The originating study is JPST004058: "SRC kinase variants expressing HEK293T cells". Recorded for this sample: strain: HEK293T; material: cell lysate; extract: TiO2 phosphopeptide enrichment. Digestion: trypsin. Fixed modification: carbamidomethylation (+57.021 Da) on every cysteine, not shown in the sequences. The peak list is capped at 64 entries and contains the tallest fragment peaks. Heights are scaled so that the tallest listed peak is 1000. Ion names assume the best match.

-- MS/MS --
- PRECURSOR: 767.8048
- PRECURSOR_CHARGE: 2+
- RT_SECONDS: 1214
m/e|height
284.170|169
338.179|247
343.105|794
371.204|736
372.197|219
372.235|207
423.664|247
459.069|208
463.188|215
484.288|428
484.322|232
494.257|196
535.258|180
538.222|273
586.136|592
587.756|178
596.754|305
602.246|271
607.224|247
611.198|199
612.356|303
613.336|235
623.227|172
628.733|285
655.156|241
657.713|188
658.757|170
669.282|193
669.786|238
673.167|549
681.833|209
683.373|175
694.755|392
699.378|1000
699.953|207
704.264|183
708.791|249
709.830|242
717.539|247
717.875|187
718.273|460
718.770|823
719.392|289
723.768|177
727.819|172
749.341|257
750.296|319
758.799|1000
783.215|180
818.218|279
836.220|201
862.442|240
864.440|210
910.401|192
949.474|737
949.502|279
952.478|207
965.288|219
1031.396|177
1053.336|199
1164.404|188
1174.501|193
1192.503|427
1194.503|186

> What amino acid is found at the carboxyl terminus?
K, lysine.

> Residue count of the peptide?
Residues: 11.

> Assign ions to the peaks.
284.170 → y2
343.105 → b2
371.204 → y3
484.288 → y4
586.136 → b3
587.756 → y9-H2O++
596.754 → y9++
655.156 → b4-H2O
673.167 → b4
694.755 → b10++
699.378 → y6
718.273 → y10++
758.799 → p-H2O++
818.218 → b5-H2O
862.442 → y7
949.474 → y8
1164.404 → b8
1174.501 → y9-H2O
1192.503 → y9

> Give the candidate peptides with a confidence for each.
VY(+79.97)Y(+79.97)SYSQISHK
How sure: almost certain
Lower-ranked matches: n/a

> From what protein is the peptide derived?
Tuftelin-interacting protein 11 (TFIP11, Q9UBB9), residues 278 to 288.

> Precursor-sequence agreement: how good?
Calculation gives m/z 767.8044, hence an error of +0.5 ppm.

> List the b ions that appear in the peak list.
b2, b3, b4, b8 and b10.